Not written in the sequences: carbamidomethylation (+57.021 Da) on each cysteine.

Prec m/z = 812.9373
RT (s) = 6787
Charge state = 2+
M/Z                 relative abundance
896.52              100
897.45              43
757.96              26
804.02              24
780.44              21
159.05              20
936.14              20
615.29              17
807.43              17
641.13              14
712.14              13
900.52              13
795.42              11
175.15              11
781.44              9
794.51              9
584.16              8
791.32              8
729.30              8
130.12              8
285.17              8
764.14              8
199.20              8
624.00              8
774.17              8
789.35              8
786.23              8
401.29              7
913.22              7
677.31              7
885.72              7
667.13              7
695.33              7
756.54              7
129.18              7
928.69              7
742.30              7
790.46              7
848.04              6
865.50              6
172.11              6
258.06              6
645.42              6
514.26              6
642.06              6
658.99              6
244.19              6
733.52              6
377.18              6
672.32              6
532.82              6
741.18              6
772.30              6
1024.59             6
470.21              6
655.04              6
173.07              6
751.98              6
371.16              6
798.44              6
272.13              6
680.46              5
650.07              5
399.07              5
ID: GN[Deamidated]ENANGAPAITLLIR (80%); GNEN[Deamidated]ANGAPAITLLIR (15%)
Neutral mass: 1623.860 Da
Peak identities, assuming the first: y1 175.15 | b3-NH3 285.17 | b4-NH3 399.07 | y3 401.29 | b5-NH3 470.21 | y4 514.26 | b6-NH3 584.16 | y5 615.29 | b7-NH3 641.13 | b7-NH3 iso1 642.06 | b8-NH3 712.14 | b8 729.30 | prec-H2O^2 804.02 | y8 896.52 | y10 1024.59

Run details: Proteolysis was carried out with trypsin. MS2 fragmentation method: HCD. Fragment m/z values are accurate only to about 0.5.